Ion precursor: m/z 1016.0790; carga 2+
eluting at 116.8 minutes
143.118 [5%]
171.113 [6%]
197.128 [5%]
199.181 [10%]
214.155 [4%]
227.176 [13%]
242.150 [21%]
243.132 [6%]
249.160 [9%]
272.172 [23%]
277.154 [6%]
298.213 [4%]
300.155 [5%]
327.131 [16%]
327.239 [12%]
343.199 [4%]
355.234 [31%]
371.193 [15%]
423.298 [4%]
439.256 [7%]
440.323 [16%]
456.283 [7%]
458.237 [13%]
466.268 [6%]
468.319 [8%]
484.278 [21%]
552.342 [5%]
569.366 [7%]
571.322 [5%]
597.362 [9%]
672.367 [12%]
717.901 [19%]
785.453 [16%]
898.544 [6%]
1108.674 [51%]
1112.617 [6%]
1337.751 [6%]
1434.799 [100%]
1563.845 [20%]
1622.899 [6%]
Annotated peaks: 272.172 y2 +PR; 458.237 y4 +GE; 571.322 y5 +I; 672.367 y6 +T; 785.453 y7 +L; 898.544 y8 +I; 1108.674 y10 +PL; 1337.751 y13 +GGD; 1434.799 y14 +P; 717.901 y14++; 1563.845 y15 +E; 227.176 b2 +LL; 298.213 b3 +A; 355.234 b4 +G; 468.319 b5 +I; 597.362 b6 +E; 199.181 a2; 327.239 a4; 440.323 a5; 569.366 a6; 143.118 internal GI-CO; 171.113 internal GI; 242.150 internal LAG; 243.132 internal IE; 300.155 internal GIE; 327.131 internal PGGD; 371.193 internal AGIE; 439.256 internal DPLI
Putative peptide: LLAGIEPGGDPLILTIGEPR, 99%
Modifications: none
Molecular formula: C92H155N23O28
Theoretical neutral mass: 2030.1412 Da
Error: +1.1 ppm
Intensity explained: 84%
Backbone bonds with an ion: 13 of 19
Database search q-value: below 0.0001
Protein match: Aminotransferase (Pden_2672, A1B5G5)
Location: 21-40
Observed mass: 2030.143 Da
Order taken from the database: G8-D10, P11-L12, G17-E18, P19-R20

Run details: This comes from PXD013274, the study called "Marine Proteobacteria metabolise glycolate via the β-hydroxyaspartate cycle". Species of origin: Paracoccus denitrificans PD1222. The study asks how marine Proteobacteria assimilate glyoxylate derived from glycolate, and proposes the β-hydroxyaspartate cycle. The proteome of Paracoccus denitrificans grown on glycolate was compared with growth on succinate, with four replicate cultures per carbon source. Sample conditions: strain: PD1222; material: cells; time: mid-exponential phase; extract: SDS lysate, tryptic peptides (SP3). Protease used: trypsin. Analysis was carried out on Q Exactive.